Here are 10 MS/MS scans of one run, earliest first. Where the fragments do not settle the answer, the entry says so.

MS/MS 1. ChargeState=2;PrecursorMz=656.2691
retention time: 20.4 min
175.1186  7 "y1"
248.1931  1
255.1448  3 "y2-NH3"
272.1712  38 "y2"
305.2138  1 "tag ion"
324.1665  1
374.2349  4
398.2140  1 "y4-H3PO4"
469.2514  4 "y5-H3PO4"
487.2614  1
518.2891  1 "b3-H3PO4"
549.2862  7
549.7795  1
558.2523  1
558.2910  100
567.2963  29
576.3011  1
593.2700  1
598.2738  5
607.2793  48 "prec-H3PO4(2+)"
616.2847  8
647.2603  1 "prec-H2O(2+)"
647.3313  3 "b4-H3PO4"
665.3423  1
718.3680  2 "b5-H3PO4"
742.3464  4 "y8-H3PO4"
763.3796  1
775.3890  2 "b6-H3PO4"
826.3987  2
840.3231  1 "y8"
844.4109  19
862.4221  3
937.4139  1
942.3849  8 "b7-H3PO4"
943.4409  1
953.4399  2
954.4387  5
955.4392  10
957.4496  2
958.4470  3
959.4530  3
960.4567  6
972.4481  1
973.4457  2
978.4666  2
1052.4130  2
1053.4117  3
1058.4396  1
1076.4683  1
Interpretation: [TMTpro]-S[Phospho]GSEAGS[Phospho]PR
How sure: high

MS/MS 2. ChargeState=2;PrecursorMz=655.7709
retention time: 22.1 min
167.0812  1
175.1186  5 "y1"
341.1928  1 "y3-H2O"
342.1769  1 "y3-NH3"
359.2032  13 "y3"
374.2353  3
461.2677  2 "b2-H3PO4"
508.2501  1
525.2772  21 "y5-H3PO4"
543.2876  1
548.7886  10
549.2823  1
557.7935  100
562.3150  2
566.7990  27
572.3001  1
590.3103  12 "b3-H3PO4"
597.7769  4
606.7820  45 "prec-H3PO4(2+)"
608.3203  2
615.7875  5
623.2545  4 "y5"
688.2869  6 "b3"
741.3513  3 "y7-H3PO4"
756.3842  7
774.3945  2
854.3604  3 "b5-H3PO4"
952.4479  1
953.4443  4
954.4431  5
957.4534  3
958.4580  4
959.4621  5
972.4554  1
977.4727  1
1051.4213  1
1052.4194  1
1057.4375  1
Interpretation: [TMTpro]-S[Phospho]SEPS[Phospho]PSR
How sure: fairly high

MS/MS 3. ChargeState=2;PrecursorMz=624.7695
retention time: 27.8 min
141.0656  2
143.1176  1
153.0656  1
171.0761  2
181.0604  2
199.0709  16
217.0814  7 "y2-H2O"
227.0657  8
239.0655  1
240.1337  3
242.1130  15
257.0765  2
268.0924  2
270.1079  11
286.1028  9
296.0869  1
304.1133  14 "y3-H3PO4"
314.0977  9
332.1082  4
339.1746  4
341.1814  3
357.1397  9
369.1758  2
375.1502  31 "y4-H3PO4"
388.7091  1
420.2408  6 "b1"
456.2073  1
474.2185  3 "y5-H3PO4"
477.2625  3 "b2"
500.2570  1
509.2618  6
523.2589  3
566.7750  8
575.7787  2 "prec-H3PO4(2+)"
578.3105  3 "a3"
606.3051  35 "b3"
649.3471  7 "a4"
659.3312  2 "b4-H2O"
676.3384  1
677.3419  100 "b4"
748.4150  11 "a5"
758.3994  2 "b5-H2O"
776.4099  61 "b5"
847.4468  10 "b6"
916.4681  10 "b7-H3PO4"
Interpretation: [TMTpro]-DGEAVAS[Phospho]ES
How sure: high

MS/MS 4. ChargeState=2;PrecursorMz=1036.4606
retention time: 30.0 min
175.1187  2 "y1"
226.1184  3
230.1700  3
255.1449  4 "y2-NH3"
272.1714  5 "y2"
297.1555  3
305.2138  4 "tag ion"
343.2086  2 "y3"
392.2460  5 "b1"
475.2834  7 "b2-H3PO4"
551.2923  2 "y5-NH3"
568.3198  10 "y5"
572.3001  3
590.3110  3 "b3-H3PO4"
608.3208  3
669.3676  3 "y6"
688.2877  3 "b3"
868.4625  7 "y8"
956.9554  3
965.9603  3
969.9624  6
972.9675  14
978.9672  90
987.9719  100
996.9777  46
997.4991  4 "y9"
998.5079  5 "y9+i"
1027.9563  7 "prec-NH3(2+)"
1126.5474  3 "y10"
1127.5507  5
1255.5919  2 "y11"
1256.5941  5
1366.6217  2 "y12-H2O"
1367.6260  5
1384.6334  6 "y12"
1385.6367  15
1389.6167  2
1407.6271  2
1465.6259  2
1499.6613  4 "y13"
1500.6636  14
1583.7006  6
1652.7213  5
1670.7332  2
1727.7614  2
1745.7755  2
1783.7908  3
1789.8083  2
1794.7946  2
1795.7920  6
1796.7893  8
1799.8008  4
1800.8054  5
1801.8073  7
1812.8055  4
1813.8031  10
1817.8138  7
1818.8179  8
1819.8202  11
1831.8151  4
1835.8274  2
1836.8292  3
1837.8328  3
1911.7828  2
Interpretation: [TMTpro]-ST[Phospho]DEEEEAQTPQAPR
How sure: fairly high
Competing matches: [TMTpro]-S[Phospho]TDEEEEAQTPQAPR, very low

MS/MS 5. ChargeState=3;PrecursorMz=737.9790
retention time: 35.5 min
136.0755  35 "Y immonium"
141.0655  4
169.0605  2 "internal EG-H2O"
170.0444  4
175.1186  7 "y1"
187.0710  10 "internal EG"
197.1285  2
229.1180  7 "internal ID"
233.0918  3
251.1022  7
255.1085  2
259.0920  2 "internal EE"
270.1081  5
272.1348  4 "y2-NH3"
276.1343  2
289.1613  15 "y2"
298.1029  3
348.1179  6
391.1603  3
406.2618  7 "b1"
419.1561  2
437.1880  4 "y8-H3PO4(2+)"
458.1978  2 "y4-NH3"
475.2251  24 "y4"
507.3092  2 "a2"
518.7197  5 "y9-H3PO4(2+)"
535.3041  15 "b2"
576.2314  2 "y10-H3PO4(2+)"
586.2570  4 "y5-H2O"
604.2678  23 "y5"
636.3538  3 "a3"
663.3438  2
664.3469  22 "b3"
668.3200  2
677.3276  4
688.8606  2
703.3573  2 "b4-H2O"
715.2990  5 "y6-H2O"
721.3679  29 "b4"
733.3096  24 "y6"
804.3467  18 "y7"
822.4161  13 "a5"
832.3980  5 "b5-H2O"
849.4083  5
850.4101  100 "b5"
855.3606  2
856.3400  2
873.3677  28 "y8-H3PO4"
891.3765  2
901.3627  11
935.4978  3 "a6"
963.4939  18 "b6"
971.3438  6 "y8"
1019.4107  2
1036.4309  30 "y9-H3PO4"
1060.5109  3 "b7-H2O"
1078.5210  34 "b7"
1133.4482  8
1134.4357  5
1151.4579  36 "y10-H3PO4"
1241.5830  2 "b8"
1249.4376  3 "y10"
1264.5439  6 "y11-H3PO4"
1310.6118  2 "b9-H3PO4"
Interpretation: [TMTpro]-TEEGEIDYS[Phospho]AEEGENR
How sure: high

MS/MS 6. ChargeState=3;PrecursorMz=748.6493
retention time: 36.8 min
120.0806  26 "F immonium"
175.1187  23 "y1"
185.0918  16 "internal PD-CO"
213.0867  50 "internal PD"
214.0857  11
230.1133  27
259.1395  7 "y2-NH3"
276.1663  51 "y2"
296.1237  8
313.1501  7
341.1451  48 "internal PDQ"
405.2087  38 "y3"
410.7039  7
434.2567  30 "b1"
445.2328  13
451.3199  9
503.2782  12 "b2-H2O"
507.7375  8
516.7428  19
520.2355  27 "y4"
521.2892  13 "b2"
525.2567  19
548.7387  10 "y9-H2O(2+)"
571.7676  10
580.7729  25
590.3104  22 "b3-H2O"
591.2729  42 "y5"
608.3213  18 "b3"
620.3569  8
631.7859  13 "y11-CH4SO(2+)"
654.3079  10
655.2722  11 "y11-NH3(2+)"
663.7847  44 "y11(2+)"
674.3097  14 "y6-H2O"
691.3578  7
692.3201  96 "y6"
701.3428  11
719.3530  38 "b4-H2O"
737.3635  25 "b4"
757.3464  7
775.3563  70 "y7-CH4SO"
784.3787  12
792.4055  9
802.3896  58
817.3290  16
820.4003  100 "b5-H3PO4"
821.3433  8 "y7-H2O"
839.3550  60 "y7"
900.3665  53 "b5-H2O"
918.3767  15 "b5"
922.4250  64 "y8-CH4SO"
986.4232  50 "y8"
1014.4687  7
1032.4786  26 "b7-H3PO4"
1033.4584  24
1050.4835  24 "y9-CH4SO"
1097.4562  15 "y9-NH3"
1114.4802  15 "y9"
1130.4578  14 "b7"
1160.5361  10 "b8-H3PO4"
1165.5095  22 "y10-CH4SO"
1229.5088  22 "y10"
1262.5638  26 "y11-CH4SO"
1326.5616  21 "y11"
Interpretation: [TMTpro]-ESSET[Phospho]PDQFM[Oxidation]TADETR
How sure: low
Competing matches: [TMTpro]-ESS[Phospho]ETPDQFM[Oxidation]TADETR, low

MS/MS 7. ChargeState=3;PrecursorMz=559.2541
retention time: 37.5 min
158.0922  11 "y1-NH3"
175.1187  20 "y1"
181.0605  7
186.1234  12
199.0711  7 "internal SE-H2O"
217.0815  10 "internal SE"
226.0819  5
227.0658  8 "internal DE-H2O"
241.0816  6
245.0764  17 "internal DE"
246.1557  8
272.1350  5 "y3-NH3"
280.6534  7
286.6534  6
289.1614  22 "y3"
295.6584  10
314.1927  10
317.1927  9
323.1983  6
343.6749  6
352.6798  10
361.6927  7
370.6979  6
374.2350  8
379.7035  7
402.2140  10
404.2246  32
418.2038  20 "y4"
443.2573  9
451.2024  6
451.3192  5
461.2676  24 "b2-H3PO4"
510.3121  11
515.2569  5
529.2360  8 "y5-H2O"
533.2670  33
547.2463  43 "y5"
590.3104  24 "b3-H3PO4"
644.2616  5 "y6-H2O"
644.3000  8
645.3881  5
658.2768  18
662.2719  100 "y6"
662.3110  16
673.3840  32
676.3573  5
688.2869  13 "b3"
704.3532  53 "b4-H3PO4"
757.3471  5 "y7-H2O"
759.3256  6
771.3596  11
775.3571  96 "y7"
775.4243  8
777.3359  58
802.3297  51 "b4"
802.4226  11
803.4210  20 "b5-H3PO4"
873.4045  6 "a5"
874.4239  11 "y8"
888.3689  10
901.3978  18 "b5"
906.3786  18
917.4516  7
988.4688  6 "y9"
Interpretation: [TMTpro]-S[Phospho]SENVLDEEGGR
How sure: medium
Competing matches: [TMTpro]-SS[Phospho]ENVLDEEGGR, very low

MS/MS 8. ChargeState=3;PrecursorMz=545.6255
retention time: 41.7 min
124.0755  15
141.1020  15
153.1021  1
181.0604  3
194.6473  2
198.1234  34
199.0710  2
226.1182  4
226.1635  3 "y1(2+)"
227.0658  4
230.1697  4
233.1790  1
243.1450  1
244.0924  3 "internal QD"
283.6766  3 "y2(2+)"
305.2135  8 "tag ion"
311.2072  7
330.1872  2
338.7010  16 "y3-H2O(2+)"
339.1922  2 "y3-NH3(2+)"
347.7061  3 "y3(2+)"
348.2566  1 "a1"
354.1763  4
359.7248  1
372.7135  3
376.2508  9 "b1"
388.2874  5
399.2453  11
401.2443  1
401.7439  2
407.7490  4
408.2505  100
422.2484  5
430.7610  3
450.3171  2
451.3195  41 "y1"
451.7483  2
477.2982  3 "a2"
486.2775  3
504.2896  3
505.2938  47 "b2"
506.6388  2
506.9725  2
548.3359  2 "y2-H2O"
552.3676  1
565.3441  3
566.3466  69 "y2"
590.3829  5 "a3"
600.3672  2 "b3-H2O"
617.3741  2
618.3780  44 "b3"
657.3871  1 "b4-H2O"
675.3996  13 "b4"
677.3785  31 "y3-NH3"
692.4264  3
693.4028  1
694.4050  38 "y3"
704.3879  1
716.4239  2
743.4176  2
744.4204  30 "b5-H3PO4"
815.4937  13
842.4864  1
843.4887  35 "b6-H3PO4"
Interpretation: [TMTpro]-AELGS[Phospho]VQDK[TMTpro]
How sure: high

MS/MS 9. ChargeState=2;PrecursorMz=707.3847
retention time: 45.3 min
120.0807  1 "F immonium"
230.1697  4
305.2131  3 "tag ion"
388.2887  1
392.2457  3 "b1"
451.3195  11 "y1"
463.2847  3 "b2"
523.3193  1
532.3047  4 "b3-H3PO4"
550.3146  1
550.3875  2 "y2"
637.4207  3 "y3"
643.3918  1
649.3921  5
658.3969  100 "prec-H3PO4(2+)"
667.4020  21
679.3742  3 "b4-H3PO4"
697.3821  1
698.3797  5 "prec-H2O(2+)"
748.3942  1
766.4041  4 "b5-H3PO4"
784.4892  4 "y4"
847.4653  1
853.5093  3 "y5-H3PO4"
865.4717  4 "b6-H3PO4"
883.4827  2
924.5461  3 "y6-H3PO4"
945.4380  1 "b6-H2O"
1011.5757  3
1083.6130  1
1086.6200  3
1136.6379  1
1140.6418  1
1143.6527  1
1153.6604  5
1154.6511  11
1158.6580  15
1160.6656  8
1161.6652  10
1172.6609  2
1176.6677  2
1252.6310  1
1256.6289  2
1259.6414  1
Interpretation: [TMTpro]-SAS[Phospho]FSVK[TMTpro]
How sure: fairly high

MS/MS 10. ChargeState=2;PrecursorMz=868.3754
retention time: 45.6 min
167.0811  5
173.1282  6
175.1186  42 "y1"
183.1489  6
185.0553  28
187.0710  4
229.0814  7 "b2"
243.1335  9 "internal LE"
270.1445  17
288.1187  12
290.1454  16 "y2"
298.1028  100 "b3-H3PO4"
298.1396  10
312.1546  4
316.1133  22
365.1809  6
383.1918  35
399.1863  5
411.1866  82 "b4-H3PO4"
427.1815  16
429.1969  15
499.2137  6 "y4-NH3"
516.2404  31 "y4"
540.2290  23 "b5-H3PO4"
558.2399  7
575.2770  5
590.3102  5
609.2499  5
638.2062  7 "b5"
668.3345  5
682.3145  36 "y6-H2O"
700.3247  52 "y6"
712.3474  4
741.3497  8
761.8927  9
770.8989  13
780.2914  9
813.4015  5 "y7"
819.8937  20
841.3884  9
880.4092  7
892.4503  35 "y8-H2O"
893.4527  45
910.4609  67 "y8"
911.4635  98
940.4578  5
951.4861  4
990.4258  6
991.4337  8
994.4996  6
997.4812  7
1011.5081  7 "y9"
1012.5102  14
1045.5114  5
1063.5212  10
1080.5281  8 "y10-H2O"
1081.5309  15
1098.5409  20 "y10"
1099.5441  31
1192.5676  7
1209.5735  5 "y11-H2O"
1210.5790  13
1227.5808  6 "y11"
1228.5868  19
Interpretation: [Acetyl]-ADS[Phospho]LESTPLPSPEDR
How sure: medium
Competing matches: [Acetyl]-ADSLES[Phospho]TPLPSPEDR, very low

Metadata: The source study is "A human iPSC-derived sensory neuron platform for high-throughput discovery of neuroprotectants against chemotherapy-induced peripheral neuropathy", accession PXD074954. The sample was sourced from Homo sapiens. Enzyme: trypsin. Fragmentation was carried out by HCD, with Orbitrap Ascend as the instrument.